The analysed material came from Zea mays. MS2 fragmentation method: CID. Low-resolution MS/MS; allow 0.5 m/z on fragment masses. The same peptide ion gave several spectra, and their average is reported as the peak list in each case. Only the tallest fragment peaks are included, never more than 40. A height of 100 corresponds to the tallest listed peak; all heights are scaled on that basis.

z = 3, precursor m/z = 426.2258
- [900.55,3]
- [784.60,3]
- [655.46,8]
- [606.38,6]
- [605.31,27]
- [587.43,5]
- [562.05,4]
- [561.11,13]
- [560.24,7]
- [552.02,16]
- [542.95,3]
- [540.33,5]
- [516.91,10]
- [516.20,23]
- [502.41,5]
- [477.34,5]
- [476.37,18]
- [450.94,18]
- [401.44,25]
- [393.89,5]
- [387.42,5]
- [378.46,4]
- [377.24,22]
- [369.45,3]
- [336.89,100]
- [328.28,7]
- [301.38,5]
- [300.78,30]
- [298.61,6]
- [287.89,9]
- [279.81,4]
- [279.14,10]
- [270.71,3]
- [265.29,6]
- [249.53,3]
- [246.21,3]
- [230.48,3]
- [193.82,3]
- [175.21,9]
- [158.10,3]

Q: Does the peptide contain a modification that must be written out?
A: Yes. On the peptide: a TMT 6/10/11-plex tag on the N-terminus.

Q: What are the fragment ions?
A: 175.21 y1 +R, 246.21 y2 +A, 377.24 y3 +M, 476.37 y4 +V, 605.31 y5 +E, 193.82 b1++ +(tmt)-R, 279.14 b3++ +GN, 336.89 b4++ +D, 401.44 b5++ +E, 900.55 b6 +V, 450.94 b6++, 516.20 b7++ +M, 552.02 b8++ +A, 158.10 y1-NH3, 540.33 b3-NH3, 477.34 y4 isotope, 606.38 y5 isotope

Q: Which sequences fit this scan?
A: (tmt)-RGNDEVMAR
ID confidence: firm, 99%

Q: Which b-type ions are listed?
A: b1, b3, b4, b5, b6, b7 and b8.

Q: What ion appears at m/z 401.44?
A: m/z 401.44 is assigned as b5++, that is, the first 5 residues (RGNDE), charge 2+.

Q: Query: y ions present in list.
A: y1, y2, y3, y4 and y5.